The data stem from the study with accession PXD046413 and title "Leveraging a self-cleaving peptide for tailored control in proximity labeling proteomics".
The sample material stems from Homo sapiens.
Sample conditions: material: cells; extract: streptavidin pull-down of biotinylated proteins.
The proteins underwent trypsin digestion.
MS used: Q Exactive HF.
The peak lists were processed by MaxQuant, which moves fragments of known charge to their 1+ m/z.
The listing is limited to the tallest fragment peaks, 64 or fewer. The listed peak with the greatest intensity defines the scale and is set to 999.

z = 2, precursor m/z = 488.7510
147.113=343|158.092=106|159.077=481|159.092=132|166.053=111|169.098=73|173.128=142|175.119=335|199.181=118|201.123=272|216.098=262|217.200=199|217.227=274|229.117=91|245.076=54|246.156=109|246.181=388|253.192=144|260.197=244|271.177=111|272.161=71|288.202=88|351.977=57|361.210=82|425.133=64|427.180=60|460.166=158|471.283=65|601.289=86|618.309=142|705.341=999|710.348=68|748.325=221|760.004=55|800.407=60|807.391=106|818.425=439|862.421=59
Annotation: {"y1": 147.113, "y2": 246.181, "y3": 361.210, "y5": 618.309, "y6": 705.341, "y7": 818.425, "b2": 159.077, "b3": 272.161, "internal-LS-CO": 173.128, "internal-LS": 201.123, "internal-SQ": 216.098, "internal-ED": 245.076, "internal-SQED": 460.166}
Potential peptides:
#1 SALSQEDVK, firm, 99%
Modified residues: none
Chemical formula: C40H69N11O17
Calculated mass: 975.4873 Da
Matched intensity: 56%
Source protein: GTPase Era, mitochondrial (ERAL1, O75616)
Observed mass: 975.487 Da
Order not fixed by the main ion series: S1-A2, Q5-E6